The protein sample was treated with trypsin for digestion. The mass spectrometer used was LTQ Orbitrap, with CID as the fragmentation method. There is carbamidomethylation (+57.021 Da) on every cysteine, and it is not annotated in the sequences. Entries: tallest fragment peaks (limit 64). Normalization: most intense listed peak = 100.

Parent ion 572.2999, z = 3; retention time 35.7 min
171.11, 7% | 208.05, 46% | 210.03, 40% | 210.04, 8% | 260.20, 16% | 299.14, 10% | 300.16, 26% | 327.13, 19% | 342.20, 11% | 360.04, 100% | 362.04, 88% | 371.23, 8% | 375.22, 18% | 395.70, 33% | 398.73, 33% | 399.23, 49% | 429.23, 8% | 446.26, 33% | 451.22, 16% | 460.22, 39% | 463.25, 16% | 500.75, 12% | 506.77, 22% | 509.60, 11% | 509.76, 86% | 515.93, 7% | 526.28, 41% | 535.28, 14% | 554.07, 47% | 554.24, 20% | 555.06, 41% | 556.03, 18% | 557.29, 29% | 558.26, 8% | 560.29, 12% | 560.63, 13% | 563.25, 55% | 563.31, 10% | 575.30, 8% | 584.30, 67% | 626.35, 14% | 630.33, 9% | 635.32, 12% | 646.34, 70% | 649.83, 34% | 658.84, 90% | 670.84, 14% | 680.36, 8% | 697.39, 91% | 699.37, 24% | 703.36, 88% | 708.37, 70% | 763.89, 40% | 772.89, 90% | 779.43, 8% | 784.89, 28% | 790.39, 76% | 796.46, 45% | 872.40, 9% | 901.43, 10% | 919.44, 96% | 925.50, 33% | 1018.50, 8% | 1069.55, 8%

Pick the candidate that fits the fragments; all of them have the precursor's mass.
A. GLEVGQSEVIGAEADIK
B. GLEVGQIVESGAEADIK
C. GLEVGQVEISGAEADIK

Answer: B

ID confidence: 99%
Fragment annotation: 171.11 -> b2, 260.20 -> y2, 300.16 -> b3, 342.20 -> internal LEV, 371.23 -> a4, 375.22 -> y3, 395.70 -> y8 2+, 399.23 -> b4, 429.23 -> y4-NH3, 446.26 -> y4, 451.22 -> y9-H2O 2+, 460.22 -> y9 2+, 500.75 -> y10-H2O 2+, 509.76 -> y10 2+, 557.29 -> y5-H2O, 575.30 -> y5, 584.30 -> b6, 630.33 -> y12 2+, 646.34 -> y6, 649.83 -> y13-H2O 2+, 658.84 -> y13 2+, 680.36 -> b7-NH3, 697.39 -> b7, 699.37 -> y14-H2O 2+, 703.36 -> y7, 708.37 -> y14 2+, 763.89 -> y15-H2O 2+, 772.89 -> y15 2+, 779.43 -> b8-NH3, 790.39 -> y8, 796.46 -> b8, 901.43 -> y9-H2O, 919.44 -> y9, 925.50 -> b9, 1018.50 -> y10, 1069.55 -> b11